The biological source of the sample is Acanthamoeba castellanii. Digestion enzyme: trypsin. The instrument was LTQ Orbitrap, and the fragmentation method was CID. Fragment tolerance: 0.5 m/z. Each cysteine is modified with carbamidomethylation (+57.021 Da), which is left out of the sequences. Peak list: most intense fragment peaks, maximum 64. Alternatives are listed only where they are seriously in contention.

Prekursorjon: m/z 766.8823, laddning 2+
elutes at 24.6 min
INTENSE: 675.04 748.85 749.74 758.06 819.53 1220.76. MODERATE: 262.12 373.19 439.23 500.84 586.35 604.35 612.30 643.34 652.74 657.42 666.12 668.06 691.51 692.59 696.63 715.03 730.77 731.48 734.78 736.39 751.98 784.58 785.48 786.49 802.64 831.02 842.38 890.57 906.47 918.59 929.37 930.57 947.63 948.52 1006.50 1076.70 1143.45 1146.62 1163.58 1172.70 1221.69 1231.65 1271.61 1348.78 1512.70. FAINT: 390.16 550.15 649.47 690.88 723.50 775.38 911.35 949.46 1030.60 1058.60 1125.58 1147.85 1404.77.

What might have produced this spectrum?
AIGAGSEGAQSTLQDK
Chance of being right: 0.99

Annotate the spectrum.
586.35 b7
604.35 y5
643.34 b8
666.12 y14-H2O++
675.04 y14++
691.51 y6
731.48 y15++
758.06 precursor-H2O++
819.53 y7
890.57 y8
930.57 y9-NH3
947.63 y9
948.52 y9 iso1
1030.60 b12
1058.60 y10-H2O
1076.70 y10
1146.62 y11-NH3
1163.58 y11
1220.76 y12
1221.69 y12 iso1
1271.61 b14
1348.78 y14